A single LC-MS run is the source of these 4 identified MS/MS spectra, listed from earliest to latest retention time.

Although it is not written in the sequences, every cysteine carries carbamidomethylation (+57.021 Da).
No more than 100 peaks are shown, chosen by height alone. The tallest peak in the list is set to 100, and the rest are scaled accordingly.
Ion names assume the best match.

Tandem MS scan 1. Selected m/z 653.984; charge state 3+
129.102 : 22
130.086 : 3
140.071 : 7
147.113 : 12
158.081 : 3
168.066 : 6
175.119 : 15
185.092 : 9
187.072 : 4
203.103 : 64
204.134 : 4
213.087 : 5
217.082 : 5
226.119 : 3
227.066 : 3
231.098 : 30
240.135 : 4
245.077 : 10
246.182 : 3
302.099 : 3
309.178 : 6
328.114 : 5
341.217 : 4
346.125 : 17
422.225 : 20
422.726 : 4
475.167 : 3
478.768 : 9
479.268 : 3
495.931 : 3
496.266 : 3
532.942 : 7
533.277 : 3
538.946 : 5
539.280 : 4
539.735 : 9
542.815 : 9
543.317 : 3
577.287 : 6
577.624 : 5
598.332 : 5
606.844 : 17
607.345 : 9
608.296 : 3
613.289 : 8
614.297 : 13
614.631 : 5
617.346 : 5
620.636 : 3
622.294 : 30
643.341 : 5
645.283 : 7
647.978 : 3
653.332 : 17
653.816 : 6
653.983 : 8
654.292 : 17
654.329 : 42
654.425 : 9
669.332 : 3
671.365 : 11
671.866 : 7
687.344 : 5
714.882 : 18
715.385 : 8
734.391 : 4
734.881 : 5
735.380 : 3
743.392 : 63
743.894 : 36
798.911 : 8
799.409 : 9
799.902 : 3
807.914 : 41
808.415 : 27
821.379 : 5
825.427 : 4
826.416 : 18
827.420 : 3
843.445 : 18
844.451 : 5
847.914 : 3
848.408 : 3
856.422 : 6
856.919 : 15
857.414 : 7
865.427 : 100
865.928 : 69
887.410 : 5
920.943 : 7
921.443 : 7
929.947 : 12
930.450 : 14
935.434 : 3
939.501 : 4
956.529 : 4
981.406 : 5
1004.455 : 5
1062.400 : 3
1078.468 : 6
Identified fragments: 175.119 is y1; 187.072 is EG internal; 203.103 is a2; 213.087 is b2-H2O; 217.082 is SE internal; 227.066 is ED-H2O internal; 231.098 is b2; 245.077 is ED internal; 302.099 is DEG internal; 309.178 is y5^2+; 328.114 is b3-H2O; 346.125 is b3; 422.225 is y7^2+; 422.726 is y7^2+ isotope; 475.167 is b4; 478.768 is y8^2+; 479.268 is y8^2+ isotope; 538.946 is y14^3+; 539.280 is y14^3+ isotope; 542.815 is y9^2+; 543.317 is y9^2+ isotope; 577.287 is y15^3+; 577.624 is y15^3+ isotope; 598.332 is y10-NH3^2+; 606.844 is y10^2+; 607.345 is y10^2+ isotope; 617.346 is y5; 647.978 is precursor-H2O^3+; 653.983 is precursor^3+; 669.332 is PEATNR internal; 671.365 is y11^2+; 671.866 is y11^2+ isotope; 714.882 is y12^2+; 715.385 is y12^2+ isotope; 734.391 is y13-H2O^2+; 734.881 is y13-NH3^2+; 735.380 is y13-NH3^2+ isotope; 743.392 is y13^2+; 743.894 is y13^2+ isotope; 798.911 is y14-H2O^2+; 799.409 is y14-H2O^2+ isotope; 807.914 is y14^2+; 808.415 is y14^2+ isotope; 825.427 is y7-H2O; 826.416 is y7-NH3; 827.420 is y7-NH3 isotope; 843.445 is y7; 844.451 is y7 isotope; 856.422 is y15-H2O^2+; 856.919 is y15-NH3^2+; 857.414 is y15-NH3^2+ isotope; 865.427 is y15^2+; 865.928 is y15^2+ isotope; 920.943 is y16-H2O^2+; 921.443 is y16-H2O^2+ isotope; 929.947 is y16^2+; 930.450 is y16^2+ isotope; 939.501 is y8-NH3; 956.529 is y8
Call: TEDEGSEQKIPEATNRR
Confidence: near certain, 99%
Other candidates: nothing close
PTMs: none

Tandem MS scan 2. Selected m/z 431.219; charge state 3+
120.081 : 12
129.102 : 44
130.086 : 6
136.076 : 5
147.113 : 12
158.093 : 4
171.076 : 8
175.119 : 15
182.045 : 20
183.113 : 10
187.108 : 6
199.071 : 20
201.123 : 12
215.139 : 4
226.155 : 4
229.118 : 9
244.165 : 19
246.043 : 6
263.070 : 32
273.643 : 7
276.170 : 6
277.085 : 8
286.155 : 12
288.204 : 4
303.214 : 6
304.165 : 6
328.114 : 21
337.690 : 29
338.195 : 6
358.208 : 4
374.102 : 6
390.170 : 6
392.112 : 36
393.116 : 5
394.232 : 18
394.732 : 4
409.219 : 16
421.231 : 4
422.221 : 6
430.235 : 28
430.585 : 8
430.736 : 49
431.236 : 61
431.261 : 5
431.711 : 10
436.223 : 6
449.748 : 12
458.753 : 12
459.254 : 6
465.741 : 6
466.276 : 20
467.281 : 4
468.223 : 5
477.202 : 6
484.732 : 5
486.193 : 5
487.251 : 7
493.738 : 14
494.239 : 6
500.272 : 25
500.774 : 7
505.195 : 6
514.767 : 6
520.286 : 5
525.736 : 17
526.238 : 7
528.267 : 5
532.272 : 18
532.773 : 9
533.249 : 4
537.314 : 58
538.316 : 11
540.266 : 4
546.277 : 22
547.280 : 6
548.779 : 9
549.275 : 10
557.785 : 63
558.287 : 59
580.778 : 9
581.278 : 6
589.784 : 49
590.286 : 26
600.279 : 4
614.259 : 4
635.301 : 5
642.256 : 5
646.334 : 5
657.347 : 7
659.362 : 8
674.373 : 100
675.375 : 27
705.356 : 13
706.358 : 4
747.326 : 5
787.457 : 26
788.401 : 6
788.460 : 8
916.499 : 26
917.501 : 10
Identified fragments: 129.102 is y1-H2O; 130.086 is y1-NH3; 136.076 is immonium Y; 147.113 is y1; 201.123 is a2; 229.118 is b2; 263.070 is DM(ox) internal; 277.085 is M(ox)E internal; 303.214 is y2; 337.690 is y5^2+; 338.195 is y5^2+ isotope; 374.102 is DM(ox)E-H2O internal; 390.170 is M(ox)EI internal; 392.112 is DM(ox)E internal; 393.116 is DM(ox)E internal isotope; 394.232 is y6^2+; 394.732 is y6^2+ isotope; 449.748 is y7-H2O^2+; 458.753 is y7^2+; 459.254 is y7^2+ isotope; 466.276 is y3; 467.281 is y3 isotope; 477.202 is a4; 500.272 is y8-CH4SO^2+; 500.774 is y8-CH4SO^2+ isotope; 505.195 is b4; 520.286 is y4-NH3; 528.267 is HAYR internal; 532.272 is y8^2+; 532.773 is y8^2+ isotope; 537.314 is y4; 538.316 is y4 isotope; 557.785 is y9-CH4SO^2+; 558.287 is y9-CH4SO^2+ isotope; 580.778 is y9-H2O^2+; 581.278 is y9-H2O^2+ isotope; 589.784 is y9^2+; 590.286 is y9^2+ isotope; 657.347 is y5-NH3; 674.373 is y5; 675.375 is y5 isotope; 787.457 is y6; 788.460 is y6 isotope; 916.499 is y7; 917.501 is y7 isotope
Call: LDM(ox)EIHAYRK
Confidence: near certain, 99%
Other candidates: nothing close
PTMs: oxidation on M3

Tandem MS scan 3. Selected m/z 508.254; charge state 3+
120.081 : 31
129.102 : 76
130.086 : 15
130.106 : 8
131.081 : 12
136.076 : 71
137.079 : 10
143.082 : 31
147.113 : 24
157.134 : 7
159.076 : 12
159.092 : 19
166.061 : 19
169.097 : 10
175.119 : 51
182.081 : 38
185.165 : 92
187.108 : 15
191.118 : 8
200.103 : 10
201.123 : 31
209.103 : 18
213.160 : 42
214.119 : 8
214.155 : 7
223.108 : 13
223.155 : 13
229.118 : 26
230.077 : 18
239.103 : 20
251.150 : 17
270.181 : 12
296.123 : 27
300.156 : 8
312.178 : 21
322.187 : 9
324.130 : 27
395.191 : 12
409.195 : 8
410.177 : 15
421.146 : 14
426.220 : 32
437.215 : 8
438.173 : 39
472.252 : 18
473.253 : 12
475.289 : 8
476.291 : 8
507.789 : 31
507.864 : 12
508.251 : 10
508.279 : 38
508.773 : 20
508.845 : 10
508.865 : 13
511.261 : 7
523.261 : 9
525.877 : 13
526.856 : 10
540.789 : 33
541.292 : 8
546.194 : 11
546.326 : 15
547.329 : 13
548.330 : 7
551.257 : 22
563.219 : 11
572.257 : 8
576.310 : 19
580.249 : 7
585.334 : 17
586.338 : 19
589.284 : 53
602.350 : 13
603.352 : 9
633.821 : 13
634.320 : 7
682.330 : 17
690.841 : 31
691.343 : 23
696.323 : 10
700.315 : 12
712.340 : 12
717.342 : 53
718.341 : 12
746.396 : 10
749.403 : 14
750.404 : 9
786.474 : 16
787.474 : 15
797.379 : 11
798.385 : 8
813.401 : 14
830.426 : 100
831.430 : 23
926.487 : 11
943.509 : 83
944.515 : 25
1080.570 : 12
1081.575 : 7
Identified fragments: 136.076 is immonium Y; 137.079 is immonium Y isotope; 143.082 is b1; 175.119 is y1; 209.103 is AH internal; 223.155 is HL-CO internal; 230.077 is ND internal; 251.150 is HL internal; 312.178 is y2; 322.187 is AHL internal; 324.130 is DAH internal; 409.195 is y3-NH3; 426.220 is y3; 437.215 is DAHL internal; 438.173 is NDAH internal; 540.789 is y8^2+; 541.292 is y8^2+ isotope; 563.219 is b5-NH3; 572.257 is y4-NH3; 576.310 is y9^2+; 580.249 is b5; 589.284 is y4; 633.821 is y10^2+; 634.320 is y10^2+ isotope; 682.330 is y11-NH3^2+; 690.841 is y11^2+; 691.343 is y11^2+ isotope; 700.315 is y5-NH3; 717.342 is y5; 718.341 is y5 isotope; 813.401 is y6-NH3; 830.426 is y6; 831.430 is y6 isotope; 926.487 is y7-NH3; 943.509 is y7; 944.515 is y7 isotope; 1080.570 is y8; 1081.575 is y8 isotope
Call: (carb)-VNDAHLLQYNHR
Confidence: near certain, 99%
Other candidates: nothing close
PTMs: carbamylation on the N-terminus

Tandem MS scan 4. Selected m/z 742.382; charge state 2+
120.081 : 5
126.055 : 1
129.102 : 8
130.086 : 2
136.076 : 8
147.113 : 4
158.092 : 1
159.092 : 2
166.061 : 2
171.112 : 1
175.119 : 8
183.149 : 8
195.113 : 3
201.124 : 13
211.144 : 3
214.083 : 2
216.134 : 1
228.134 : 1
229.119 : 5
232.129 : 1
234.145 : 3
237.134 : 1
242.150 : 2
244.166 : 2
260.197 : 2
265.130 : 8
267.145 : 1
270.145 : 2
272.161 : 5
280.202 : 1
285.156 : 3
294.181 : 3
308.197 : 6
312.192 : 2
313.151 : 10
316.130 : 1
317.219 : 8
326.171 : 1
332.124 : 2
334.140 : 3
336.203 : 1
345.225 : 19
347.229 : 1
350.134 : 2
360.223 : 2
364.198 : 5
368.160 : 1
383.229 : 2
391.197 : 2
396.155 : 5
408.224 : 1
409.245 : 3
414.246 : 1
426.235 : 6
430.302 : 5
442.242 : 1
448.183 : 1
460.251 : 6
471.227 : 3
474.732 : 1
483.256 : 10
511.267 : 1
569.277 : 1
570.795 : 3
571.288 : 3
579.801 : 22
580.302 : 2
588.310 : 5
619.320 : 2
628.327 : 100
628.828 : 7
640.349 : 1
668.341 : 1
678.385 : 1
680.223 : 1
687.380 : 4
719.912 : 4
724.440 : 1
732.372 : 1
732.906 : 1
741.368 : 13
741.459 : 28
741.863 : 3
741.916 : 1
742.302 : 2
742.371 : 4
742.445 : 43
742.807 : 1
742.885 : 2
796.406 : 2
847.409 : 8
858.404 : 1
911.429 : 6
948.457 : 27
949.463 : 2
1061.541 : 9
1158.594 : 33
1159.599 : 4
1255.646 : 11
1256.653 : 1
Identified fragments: 158.092 is y1-NH3; 171.112 is GL internal; 175.119 is y1; 183.149 is IP-CO internal; 195.113 is PP internal; 201.124 is a2; 211.144 is IP internal; 228.134 is VQ internal; 229.119 is b2; 294.181 is PIT-H2O internal; 308.197 is IPP internal; 312.192 is PIT internal; 326.171 is b3; 345.225 is y3; 409.245 is PPIT internal; 442.242 is y4-H2O; 460.251 is y4; 474.732 is y8^2+; 569.277 is PPITC internal; 570.795 is y10-H2O^2+; 571.288 is y5-NH3; 579.801 is y10^2+; 580.302 is y10^2+ isotope; 588.310 is y5; 619.320 is y11-H2O^2+; 628.327 is y11^2+; 628.828 is y11^2+ isotope; 668.341 is PPITCV internal; 687.380 is y6; 847.409 is y7; 948.457 is y8; 949.463 is y8 isotope; 1061.541 is y9; 1158.594 is y10; 1159.599 is y10 isotope; 1255.646 is y11; 1256.653 is y11 isotope
Call: DIPPITCVQN(deam)GLR
Confidence: near certain, 99%
Other candidates: nothing close
PTMs: deamidation on N10

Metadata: The biological source of the sample is Homo sapiens. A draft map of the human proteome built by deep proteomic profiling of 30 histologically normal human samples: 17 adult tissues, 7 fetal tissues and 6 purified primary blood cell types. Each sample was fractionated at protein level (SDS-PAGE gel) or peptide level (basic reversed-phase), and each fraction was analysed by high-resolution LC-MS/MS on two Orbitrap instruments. MS2 fragmentation method: HCD.